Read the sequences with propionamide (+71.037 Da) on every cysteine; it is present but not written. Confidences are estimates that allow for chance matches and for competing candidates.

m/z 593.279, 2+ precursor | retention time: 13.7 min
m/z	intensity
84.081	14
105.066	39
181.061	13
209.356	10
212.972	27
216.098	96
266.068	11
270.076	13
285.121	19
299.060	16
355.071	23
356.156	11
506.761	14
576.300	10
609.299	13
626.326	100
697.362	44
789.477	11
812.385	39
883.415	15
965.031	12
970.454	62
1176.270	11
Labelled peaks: {"y6": 626.326, "y7": 697.362, "y8": 812.385, "y9": 883.415, "y10": 970.454, "b2": 216.098, "y6-NH3": 609.299, "b3-H2O": 285.121, "b4-H2O": 356.156}
Interpretation: SQSADAPGPAER
Probability: 0.90
Molecular formula: C47H76N16O20 | Protein: Homer scaffold protein 3 (HOMER3, F1MW19) | Position in protein: 157-168 | Species: Bos taurus | Order not shown by the fragments: S1-Q2, P7-R12

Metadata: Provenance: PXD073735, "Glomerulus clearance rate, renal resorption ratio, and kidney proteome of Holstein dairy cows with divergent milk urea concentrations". The sample was prepared from Bos taurus. Experimental condition: strain: German Holstein; material: kidney cortex and medulla; medium: total mixed ration, 15% crude protein. Proteins were subjected to digestion with trypsin. The instrument was Q Exactive HF.